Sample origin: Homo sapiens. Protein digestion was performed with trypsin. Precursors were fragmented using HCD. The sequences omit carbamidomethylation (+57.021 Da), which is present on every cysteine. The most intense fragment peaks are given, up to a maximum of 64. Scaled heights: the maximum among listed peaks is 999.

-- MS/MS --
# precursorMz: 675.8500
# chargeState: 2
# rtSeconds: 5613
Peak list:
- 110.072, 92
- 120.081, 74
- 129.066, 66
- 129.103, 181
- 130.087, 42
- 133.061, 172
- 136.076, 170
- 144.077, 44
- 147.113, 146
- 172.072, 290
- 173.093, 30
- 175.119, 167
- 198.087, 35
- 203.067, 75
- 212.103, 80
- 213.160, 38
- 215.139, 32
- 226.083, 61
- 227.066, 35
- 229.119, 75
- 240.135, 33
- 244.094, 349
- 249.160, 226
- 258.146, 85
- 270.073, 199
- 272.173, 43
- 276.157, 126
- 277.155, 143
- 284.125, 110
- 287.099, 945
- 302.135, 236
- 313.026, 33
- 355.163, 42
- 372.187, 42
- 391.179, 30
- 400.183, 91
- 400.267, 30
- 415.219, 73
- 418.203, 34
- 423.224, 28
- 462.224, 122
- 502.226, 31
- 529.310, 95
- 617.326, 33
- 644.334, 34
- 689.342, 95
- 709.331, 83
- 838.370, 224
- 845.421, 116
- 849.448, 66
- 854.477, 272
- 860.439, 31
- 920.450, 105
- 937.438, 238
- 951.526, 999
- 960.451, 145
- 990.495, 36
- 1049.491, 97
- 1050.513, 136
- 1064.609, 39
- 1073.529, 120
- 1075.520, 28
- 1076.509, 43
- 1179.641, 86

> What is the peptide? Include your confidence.
[Carbamyl]-QDLPPLDEKPR (confidence 90%)

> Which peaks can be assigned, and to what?
144.08 a1
172.07 b1
175.12 y1
229.12 DL internal
240.14 EK-18 internal
258.15 EK internal
270.07 b2-17
272.17 y2
287.10 b2
372.19 a3
400.18 b3
400.27 y3
423.22 DLPP internal
529.31 y4
644.33 y5
854.48 y7
951.53 y8
1064.61 y9
1179.64 y10

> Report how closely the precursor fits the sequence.
theoretical_mz=675.8542; error=-6.3 ppm.

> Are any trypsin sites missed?
Zero.

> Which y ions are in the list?
y1, y2, y3, y4, y5, y7, y8, y9 and y10.